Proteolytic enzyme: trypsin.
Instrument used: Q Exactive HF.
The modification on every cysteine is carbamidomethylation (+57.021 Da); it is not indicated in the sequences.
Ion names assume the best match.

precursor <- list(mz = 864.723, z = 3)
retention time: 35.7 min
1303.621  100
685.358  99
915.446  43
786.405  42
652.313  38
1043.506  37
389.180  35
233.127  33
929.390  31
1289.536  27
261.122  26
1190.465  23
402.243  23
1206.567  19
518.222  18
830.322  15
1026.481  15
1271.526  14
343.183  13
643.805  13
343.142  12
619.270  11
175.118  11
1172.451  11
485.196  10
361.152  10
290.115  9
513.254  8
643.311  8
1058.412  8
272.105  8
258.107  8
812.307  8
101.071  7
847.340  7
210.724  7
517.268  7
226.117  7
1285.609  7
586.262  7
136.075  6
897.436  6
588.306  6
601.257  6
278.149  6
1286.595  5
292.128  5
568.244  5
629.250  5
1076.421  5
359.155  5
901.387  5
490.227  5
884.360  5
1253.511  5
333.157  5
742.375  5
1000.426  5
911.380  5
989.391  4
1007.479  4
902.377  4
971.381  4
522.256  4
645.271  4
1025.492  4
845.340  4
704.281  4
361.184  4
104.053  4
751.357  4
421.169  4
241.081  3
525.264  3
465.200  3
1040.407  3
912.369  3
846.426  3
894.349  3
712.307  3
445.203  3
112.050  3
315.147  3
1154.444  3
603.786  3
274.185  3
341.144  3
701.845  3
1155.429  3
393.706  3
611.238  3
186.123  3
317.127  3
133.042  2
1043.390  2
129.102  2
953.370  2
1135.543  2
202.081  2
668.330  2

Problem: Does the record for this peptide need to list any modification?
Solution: No.

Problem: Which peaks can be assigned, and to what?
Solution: 175.118 is y1 | 274.185 is y2 | 402.243 is y3 | 517.268 is y4 | 588.306 is y5 | 685.358 is y6 | 343.183 is y6^2 | 786.405 is y7 | 393.706 is y7^2 | 915.446 is y8 | 1043.506 is y9 | 522.256 is y9^2 | 1206.567 is y10 | 603.786 is y10^2 | 1303.621 is y11 | 652.313 is y11^2 | 701.845 is y12^2 | 290.115 is b3 | 361.152 is b4 | 586.262 is b6 | 845.340 is b9 | 989.391 is b11 | 1076.421 is b12 | 1190.465 is b13 | 1289.536 is b14 | 668.330 is y6-NH3 | 897.436 is y8-H2O | 1025.492 is y9-H2O | 1026.481 is y9-NH3 | 513.254 is y9-H2O^2 | 1285.609 is y11-H2O | 1286.595 is y11-NH3 | 643.311 is y11-H2O^2 | 643.805 is y11-NH3^2 | 272.105 is b3-H2O | 343.142 is b4-H2O | 712.307 is b8-H2O | 971.381 is b11-H2O | 1058.412 is b12-H2O | 1172.451 is b13-H2O | 1271.526 is b14-H2O | 333.157 is a4 | 202.081 is SN internal | 226.117 is PQ internal | 233.127 is PY-CO internal | 258.107 is QE internal | 261.122 is PY internal | 292.128 is YQ internal | 341.144 is QET-H2O internal | 359.155 is QET internal | 389.180 is PYQ internal | 421.169 is YQE internal | 485.196 is PQGSD internal | 518.222 is PYQE internal | 619.270 is PYQET internal | 101.071 is Q immonium | 104.053 is M immonium | 136.075 is Y immonium

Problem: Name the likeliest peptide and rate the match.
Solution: MGTAPQGSDGSSNVPYQETPADQVR
Probability correct: 99%
Competing matches: none in contention

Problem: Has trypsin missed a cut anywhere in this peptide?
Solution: None present.

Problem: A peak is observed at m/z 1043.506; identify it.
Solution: Assignment for m/z 1043.506: y9, i.e. the last 9 residues (QETPADQVR), charge 1+.

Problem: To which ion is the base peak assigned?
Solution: The peak at m/z 1303.621 comes from y11, that is, the last 11 residues (PYQETPADQVR), charge 1+.

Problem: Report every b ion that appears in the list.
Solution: b3, b4, b6, b9, b11, b12, b13 and b14.